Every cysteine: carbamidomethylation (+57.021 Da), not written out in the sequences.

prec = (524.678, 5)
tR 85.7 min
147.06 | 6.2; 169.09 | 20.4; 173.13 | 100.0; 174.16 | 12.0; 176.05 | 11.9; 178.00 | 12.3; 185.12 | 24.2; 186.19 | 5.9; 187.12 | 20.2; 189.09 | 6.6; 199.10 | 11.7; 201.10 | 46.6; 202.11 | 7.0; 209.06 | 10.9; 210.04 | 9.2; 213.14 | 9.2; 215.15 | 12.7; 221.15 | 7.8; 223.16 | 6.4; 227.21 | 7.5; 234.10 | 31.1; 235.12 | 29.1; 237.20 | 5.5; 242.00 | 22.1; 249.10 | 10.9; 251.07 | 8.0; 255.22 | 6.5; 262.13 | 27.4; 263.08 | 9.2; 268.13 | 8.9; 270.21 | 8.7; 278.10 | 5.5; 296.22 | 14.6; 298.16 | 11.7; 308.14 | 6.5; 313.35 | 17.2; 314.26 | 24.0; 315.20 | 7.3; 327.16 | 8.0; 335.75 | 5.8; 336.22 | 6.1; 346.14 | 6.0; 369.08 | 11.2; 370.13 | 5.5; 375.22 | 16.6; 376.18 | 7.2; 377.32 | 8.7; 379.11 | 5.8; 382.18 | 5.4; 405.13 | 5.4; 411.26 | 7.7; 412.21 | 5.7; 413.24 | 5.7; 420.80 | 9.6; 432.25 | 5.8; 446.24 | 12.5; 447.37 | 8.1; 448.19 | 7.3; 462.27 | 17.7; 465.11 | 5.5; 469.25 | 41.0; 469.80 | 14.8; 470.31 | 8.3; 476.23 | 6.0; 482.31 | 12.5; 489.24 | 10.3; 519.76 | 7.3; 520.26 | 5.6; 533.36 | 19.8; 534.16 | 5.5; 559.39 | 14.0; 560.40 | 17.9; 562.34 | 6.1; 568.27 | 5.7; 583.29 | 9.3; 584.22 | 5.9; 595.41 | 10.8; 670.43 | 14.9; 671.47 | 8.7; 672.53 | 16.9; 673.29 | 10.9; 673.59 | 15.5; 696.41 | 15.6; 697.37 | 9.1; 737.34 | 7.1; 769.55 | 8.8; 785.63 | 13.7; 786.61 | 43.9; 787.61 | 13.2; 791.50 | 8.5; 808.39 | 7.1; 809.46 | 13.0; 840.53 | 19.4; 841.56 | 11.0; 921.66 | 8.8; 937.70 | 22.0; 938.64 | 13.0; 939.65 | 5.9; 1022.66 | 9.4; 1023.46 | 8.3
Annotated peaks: y1 (147.06) | y2 (262.13) | y3 (375.22) | y4 (462.27) | y5 (533.36) | y6 (670.43) | y6(2+) (335.75) | y7 (769.55) | y8 (840.53) | y9 (937.70) | y9(2+) (469.25) | b2 (201.10) | b3 (314.26) | b14(2+) (791.50) | b3-H2O (296.22) | a2 (173.13) | y5+i (534.16) | y8+i (841.56) | y9+i (938.64)
Likeliest peptide: SLLVTLACHLPNDFTPAVHASLDK - 0.99
PTMs: only the fixed ones
Molecular formula: C117H187N31O35S
Matched intensity: 33%
Backbone bonds with an ion: 12 of 23
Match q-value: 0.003
Precursor neutral mass: 2618.354 Da
Residues the ladder does not order: S1-L2, V4-F14

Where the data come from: Proteolysis was carried out with trypsin. Fragmentation = HCD. MS2 resolution: low (0.5 m/z tolerance).